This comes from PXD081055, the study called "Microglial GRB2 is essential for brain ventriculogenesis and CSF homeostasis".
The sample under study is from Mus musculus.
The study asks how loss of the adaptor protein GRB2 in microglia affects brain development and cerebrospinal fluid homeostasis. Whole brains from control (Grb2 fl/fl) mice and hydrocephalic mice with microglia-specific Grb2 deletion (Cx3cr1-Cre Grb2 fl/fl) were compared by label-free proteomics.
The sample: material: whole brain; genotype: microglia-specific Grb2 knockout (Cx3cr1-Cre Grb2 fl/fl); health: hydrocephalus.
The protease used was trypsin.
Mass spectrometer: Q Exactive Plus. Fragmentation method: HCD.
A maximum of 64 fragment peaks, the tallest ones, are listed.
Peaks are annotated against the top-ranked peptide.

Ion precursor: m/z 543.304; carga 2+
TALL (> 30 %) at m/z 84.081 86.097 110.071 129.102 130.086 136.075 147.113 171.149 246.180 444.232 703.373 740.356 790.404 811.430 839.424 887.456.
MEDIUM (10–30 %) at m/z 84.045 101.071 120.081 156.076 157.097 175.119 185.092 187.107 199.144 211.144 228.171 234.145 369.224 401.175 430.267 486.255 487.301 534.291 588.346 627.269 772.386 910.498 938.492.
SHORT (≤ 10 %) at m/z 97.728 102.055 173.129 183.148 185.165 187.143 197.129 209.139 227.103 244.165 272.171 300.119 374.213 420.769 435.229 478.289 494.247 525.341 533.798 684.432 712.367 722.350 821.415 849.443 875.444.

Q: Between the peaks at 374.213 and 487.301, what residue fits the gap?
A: gap=113.088; residue=leucine or isoleucine (L/I); residue mass=113.084

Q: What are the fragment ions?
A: 175.12 = y(1) +R, 374.21 = y(3) +QA, 487.30 = y(4) +L, 588.35 = y(5) +T, 703.37 = y(6) +D, 790.40 = y(7) +S, 887.46 = y(8) +P, 444.23 = y(8)^2, 199.14 = b(2) +VV, 772.39 = y(7)-H2O, 435.23 = y(8)-H2O^2, 171.15 = a(2), 534.29 = precursor-H2O^2, 300.12 = internal PSD, 84.05 = Imm-Q-NH3, 86.10 = Imm-L/I, 101.07 = Imm-Q

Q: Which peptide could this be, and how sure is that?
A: VVPSDTLQAR (95%)
Likely interfering peptide: EDRPELVVK (2+), giving 147.11 = y(1), 246.18 = y(2), 401.18 = b(3), 627.27 = b(5), 684.43 = y(6), 740.36 = b(6), 839.42 = b(7), 938.49 = b(8)